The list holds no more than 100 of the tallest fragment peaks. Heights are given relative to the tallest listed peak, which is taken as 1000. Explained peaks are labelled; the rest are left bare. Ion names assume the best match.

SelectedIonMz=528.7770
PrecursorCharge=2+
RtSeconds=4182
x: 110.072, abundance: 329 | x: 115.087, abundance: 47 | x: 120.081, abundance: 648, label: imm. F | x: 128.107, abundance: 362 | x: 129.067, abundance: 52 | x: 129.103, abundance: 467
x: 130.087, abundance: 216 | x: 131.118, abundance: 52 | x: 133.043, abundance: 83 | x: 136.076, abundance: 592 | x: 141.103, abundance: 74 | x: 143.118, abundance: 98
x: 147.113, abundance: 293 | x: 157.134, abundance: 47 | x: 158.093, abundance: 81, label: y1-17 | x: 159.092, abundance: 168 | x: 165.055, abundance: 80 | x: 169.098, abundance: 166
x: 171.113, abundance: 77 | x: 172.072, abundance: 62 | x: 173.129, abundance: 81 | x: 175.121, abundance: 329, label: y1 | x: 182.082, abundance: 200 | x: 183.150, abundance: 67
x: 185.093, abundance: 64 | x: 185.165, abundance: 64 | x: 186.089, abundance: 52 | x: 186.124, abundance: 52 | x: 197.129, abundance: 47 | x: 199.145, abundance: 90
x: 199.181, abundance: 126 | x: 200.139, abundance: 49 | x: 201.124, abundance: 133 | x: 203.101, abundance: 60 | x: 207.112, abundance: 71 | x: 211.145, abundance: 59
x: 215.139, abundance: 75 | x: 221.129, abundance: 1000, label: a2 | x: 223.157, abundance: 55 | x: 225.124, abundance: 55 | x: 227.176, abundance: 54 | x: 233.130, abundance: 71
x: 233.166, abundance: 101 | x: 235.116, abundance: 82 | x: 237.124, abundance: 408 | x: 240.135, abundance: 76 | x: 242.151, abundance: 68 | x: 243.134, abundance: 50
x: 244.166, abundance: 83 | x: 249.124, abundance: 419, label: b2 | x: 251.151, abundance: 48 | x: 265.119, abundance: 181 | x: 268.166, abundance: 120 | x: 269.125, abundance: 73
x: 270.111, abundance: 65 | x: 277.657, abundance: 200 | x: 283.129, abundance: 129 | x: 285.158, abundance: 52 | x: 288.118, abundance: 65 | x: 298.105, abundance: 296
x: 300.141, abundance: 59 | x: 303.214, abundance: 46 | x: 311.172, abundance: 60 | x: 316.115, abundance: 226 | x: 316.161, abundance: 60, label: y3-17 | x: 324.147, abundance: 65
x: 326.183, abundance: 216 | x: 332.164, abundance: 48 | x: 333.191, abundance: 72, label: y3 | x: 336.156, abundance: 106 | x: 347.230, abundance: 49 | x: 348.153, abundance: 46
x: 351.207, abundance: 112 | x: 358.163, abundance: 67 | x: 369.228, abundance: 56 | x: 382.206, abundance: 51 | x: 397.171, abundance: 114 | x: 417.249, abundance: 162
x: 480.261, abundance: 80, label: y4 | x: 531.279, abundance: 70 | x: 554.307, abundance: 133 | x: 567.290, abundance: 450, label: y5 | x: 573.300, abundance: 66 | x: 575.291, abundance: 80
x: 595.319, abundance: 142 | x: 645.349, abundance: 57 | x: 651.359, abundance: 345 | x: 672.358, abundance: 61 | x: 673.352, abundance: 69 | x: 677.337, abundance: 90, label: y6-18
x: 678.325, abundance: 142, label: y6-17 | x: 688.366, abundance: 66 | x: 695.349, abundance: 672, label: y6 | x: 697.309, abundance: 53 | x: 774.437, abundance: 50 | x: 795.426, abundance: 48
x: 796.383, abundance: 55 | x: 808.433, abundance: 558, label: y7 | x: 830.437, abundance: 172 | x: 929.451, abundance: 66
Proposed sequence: TFIQSFSAR
Assignment confidence: 99%
Other possibilities: none
Mods: none; Molecular formula: C48H73N13O14; Calculated monoisotopic mass: 1055.5400 Da; Precursor error: -0.5 ppm; Share of listed intensity explained: 32%; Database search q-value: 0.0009; Order not fixed by the main ion series: T1-F2, S7-A8

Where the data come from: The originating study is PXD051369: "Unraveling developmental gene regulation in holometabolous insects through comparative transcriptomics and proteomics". Material from Bombyx mori was analysed. Recorded for this sample: material: whole animal; time: pupa, day 3 post-pupation; stage: pupa. The protein sample was treated with trypsin for digestion. Acquired on Orbitrap Exploris 480 with HCD.